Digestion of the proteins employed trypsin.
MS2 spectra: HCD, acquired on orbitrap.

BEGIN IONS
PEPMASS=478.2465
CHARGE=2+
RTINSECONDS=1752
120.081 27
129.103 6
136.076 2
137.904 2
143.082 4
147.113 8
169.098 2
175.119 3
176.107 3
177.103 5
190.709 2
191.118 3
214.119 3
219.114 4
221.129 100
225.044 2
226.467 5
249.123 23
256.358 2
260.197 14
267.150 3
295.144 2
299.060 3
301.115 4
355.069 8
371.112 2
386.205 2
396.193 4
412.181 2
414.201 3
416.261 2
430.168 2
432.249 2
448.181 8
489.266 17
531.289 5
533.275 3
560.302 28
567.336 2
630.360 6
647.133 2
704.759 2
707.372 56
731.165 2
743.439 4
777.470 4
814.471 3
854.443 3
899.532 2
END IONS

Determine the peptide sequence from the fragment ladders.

Neutral mass 954.478 Da (precursor m/z 478.2465, 2+).

y ladder as read from the C-terminus, with water plus a proton (19.018) as the base:
y1 147.113: +128.095 = K
y2 260.197: +113.084 = L/I
y4 432.249: +172.052 = a gap consistent with D + G
y5 489.266: +57.017 = G
y6 560.302: +71.036 = A
y7 707.372: +147.070 = F
y8 854.443: +147.071 = F
Last y ion to whole peptide (MH+): 101.04 = T

b ions: N-terminus first, starting mass one proton (1.007):
b2 249.123: +248.116 = a gap consistent with F + T
b3 396.193: +147.070 = F

Partial sequence: TFFAG<gap 172.052>LK. Leu and Ile weigh the same, so both are written L.

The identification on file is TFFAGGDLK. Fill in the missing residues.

GD accounts for the 172.052 gap (calc. 172.048).
Calculated mass 954.481 Da; observed 954.478 Da.

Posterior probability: 0.99
Labelled peaks:
120.081 immonium F
129.103 y1-18
147.113 y1
191.118 internal-FA-28
219.114 internal-FA
221.129 a2
249.123 b2
260.197 y2
267.150 internal-FF-28
295.144 internal-FF
301.115 internal-AGGD
396.193 b3
432.249 y4
489.266 y5
560.302 y6
707.372 y7
854.443 y8
Probable co-eluting peptide: AAALVDLAGR (2+, m/z 478.78): b2 143.082, y1 175.119, b3 214.119, y4 416.261, y5 531.289, y6 630.360, y7 743.439